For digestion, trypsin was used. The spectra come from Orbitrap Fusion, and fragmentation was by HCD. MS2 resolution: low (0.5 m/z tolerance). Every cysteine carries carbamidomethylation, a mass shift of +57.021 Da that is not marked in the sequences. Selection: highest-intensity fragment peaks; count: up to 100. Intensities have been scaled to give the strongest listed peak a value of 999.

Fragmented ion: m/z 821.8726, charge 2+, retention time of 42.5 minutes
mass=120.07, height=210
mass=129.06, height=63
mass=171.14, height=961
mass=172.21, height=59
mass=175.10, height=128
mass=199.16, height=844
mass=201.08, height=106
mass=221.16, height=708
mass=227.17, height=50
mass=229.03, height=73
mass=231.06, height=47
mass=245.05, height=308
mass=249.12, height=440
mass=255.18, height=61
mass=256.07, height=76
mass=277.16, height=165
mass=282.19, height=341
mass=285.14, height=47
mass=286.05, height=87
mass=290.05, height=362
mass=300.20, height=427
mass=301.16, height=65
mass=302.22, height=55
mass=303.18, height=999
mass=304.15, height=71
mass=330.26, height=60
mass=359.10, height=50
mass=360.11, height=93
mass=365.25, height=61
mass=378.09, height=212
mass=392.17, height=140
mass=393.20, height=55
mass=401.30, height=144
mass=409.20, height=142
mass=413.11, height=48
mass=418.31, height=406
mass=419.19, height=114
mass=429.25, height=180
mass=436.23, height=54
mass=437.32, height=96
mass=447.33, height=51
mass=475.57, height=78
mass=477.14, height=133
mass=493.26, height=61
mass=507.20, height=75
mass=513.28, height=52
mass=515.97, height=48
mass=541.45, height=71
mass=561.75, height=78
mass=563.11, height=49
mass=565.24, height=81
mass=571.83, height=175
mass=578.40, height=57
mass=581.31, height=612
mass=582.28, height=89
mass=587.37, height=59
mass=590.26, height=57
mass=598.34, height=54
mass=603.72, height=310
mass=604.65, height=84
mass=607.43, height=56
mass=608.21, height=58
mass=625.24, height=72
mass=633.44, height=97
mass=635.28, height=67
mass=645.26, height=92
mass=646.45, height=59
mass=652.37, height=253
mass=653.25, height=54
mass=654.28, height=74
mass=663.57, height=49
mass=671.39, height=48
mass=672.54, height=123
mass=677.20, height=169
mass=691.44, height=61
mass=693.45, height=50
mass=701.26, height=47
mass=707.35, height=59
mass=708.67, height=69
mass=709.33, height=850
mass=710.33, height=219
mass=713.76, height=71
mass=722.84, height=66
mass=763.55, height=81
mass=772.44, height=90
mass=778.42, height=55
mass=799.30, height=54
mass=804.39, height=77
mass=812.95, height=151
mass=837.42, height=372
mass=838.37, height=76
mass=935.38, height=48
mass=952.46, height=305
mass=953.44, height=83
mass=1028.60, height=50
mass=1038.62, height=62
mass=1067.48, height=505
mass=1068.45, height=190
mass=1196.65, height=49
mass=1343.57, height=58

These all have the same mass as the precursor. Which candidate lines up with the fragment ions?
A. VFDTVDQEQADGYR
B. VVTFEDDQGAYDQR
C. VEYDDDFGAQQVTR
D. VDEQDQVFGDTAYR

B, namely VVTFEDDQGAYDQR.

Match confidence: 99%
Ion assignments: 120.07 is imm F | 171.14 is a2+ | 175.10 is y1+ | 199.16 is b2+ | 282.19 is b3-H2O+ | 285.14 is y2-H2O+ | 300.20 is b3+ | 303.18 is y2+ | 401.30 is y3-NH3+ | 418.31 is y3+ | 419.19 is y3+ M+1 | 429.25 is b4-H2O+ | 447.33 is b4+ | 581.31 is y4+ | 582.28 is y4+ M+1 | 635.28 is y5-NH3+ | 652.37 is y5+ | 653.25 is y5+ M+1 | 672.54 is y11++ | 709.33 is y6+ | 710.33 is y6+ M+1 | 722.84 is y12++ | 763.55 is y13-H2O++ | 772.44 is y13++ | 778.42 is a7+ | 812.95 is parent-H2O++ | 837.42 is y7+ | 838.37 is y7+ M+1 | 935.38 is y8-NH3+ | 952.46 is y8+ | 953.44 is y8+ M+1 | 1067.48 is y9+ | 1068.45 is y9+ M+1 | 1196.65 is y10+ | 1343.57 is y11+